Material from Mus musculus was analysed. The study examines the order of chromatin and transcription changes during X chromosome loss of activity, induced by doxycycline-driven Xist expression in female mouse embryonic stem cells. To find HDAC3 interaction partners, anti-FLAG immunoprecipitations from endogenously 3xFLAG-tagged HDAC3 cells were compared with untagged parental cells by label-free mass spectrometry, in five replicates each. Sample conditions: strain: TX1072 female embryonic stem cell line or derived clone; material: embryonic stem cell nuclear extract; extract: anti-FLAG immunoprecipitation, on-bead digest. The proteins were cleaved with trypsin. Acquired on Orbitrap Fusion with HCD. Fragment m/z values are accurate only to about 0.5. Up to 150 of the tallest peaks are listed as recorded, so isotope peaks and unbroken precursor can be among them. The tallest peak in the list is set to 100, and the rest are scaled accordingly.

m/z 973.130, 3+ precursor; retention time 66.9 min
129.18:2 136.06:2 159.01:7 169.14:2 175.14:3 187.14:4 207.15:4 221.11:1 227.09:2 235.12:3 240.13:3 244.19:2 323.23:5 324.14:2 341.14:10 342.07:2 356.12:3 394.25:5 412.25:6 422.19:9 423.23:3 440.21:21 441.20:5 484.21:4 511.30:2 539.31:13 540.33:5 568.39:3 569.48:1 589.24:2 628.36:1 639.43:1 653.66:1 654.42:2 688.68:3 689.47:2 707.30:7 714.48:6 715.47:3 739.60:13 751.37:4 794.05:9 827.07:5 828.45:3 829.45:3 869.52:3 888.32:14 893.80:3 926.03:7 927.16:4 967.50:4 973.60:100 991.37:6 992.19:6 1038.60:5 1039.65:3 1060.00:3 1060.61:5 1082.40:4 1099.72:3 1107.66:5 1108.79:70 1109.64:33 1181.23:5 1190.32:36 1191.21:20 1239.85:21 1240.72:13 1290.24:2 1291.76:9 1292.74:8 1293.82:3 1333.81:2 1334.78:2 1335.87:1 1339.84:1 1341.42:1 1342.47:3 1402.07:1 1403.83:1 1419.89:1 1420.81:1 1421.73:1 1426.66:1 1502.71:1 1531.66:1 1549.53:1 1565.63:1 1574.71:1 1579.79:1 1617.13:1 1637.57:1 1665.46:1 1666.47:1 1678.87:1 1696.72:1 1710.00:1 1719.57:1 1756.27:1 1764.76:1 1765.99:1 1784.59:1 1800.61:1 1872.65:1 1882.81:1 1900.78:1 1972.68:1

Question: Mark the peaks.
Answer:
  175.14 y_1 +R
  714.48 y_6
  926.03 y_15^2+
  991.37 y_16^2+ +M
  1060.00 y_17^2+ +H
  707.30 y_17^3+
  1108.79 y_18^2+ +P
  739.60 y_18^3+
  1190.32 y_19^2+ +Y
  794.05 y_19^3+
  1239.85 y_20^2+ +V
  240.13 b_2 +(pyro)-QQ
  341.14 b_3 +T
  440.21 b_4 +V
  539.31 b_5 +V
  1426.66 b_12
  568.39 y_5-18
  1099.72 y_18-18^2+
  1181.23 y_19-18^2+
  323.23 b_3-18
  422.19 b_4-18
  412.25 a_4
  511.30 a_5
  136.06 immonium Y
  441.20 b_4 13C
  540.33 b_5 13C
  569.48 y_5-18 13C
  715.47 y_6 13C

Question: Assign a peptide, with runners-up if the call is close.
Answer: (pyro)-QQTVVYPHMTEEDRYEVDQLQGLR
Probability: 0.99

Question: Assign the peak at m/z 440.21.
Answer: It is b_4 at m/z 440.21: the first 4 residues (QQTV), charge 1+.